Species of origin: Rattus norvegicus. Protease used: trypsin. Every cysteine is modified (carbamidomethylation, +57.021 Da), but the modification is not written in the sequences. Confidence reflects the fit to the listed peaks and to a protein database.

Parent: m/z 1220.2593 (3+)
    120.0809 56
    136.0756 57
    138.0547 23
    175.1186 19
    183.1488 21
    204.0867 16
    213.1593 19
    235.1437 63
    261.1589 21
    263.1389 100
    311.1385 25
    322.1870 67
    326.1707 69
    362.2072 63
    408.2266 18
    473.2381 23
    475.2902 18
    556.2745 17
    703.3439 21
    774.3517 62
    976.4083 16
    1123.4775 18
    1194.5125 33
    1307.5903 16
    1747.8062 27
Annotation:
immonium F 120.08
immonium Y 136.08
y1 175.12
int. VL 213.16
a2 235.14
int. LF 261.16
b2 263.14
int. FY 311.14
y2 322.19
int. PLD 326.17
b3 362.21
int. LFF 408.23
int. PLDF 473.24
b4 475.29
y6 774.35
y8 976.41
y9 1123.48
y10 1194.51
y11 1307.59
Top candidate: YVVLFFYPLDFTFVCPTEIIAFSDHAEDFR
Confidence: 90%
Modified residues: only the fixed ones
Formula: C177H244N36O47S
Calculated monoisotopic mass: 3657.7530 Da
Precursor error: +0.8 ppm
Explained intensity: 86%
Bonds covered: 10 of 29
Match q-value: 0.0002
Order taken from the database: Y1-V2, F5-I19, S23-D24, H25-D28